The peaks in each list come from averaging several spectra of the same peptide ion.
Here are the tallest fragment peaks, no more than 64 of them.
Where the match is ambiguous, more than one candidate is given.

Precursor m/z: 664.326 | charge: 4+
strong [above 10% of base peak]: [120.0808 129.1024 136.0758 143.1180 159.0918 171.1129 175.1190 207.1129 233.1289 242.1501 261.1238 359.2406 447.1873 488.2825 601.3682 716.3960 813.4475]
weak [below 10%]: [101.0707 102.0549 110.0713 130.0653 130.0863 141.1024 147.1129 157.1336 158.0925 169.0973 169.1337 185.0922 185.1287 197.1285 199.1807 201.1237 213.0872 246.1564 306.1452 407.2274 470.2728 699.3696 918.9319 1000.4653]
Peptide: GLAYAPYADLVWCETSTPDLELAR (prob. 90%)
Modifications: none | Chemical formula: C120H180N28O38S | Monoisotopic mass: 2653.2734 Da | Intensity explained: 76% | Protein match: Isocitrate lyase (aceA, P0A9G6) | Position in protein: 276-299 | Organism: Escherichia coli | Order taken from the database: G1-L2, Y4-T17
Ion assignments: 102.05 [Imm-E], 136.08 [Imm-Y], 141.10 [internal AP-CO], 143.12 [a2], 157.13 [internal LA-CO], 158.09 [y1-NH3], 159.09 [Imm-W], 169.10 [internal AP], 171.11 [b2], 175.12 [y1], 185.09 [internal PD-CO], 185.13 [internal LA], 213.09 [internal PD], 233.13 [internal PY-CO], 242.15 [b3], 246.16 [y2], 261.12 [internal PY], 306.15 [internal AYA], 359.24 [y3], 407.23 [y7++], 447.19 [internal PYAD], 470.27 [y4-H2O], 488.28 [y4], 601.37 [y5], 699.37 [y6-NH3], 716.40 [y6], 813.45 [y7]

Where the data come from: Source organism: Escherichia coli. Fragmentation | HCD.